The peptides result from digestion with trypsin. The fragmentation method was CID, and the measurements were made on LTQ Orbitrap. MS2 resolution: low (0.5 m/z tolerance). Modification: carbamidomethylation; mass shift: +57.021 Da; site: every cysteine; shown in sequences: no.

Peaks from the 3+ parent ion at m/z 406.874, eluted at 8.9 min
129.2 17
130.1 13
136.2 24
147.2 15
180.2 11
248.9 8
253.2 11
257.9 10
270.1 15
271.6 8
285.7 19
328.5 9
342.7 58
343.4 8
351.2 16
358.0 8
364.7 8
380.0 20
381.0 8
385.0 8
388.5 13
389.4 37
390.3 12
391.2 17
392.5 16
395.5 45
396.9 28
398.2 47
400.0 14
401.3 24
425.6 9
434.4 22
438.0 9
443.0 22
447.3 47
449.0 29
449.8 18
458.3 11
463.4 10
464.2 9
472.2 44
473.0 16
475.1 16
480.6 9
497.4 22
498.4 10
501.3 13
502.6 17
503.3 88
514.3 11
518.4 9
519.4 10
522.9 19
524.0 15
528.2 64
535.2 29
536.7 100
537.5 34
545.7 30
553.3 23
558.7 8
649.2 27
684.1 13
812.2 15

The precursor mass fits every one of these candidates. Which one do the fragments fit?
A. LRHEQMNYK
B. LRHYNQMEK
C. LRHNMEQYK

Select B (LRHYNQMEK). b and y ions matched to peaks: 7 for A, 12 for B and 8 for C.

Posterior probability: 99%
Fragment assignments: b8++ 536.7; b5++ 342.7; b7++ 472.2; y4 535.2; y5 649.2; Y immonium 136.2; b4++ 285.7; y7++ 475.1; b2 270.1; y1 147.2; y6 or b6 812.2; b2-NH3 253.2